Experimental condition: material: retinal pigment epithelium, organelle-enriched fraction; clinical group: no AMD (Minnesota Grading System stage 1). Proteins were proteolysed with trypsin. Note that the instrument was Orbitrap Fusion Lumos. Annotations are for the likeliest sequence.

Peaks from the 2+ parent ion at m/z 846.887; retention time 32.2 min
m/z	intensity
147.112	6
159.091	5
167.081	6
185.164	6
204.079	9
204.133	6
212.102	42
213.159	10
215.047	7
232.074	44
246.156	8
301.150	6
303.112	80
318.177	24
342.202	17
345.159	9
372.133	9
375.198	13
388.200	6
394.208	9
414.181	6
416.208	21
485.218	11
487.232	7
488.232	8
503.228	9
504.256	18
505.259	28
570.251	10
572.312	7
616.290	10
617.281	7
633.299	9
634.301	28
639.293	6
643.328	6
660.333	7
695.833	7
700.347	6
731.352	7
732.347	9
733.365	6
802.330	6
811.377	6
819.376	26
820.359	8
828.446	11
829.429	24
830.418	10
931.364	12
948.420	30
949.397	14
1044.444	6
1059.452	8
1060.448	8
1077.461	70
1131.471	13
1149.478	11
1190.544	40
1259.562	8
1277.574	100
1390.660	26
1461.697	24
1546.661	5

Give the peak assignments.
147.112: y1+
204.079: a2+
232.074: b2+
301.150: y3-H2O+
303.112: b3+
345.159: internal C[+57.0215]AL
485.218: b5-H2O+
503.228: b5+
572.312: y5+
695.833: y12++
731.352: y13++
732.347: y6+
819.376: y7+
948.420: y8+
1059.452: y9-H2O+
1060.448: y9-H2O+ isotope
1077.461: y9+
1190.544: y10+
1390.660: y12+
1461.697: y13+
1546.661: b14+

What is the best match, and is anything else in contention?
AC[+57.0215]ALSIEESC[+57.0215]RPGDK - very high, 99%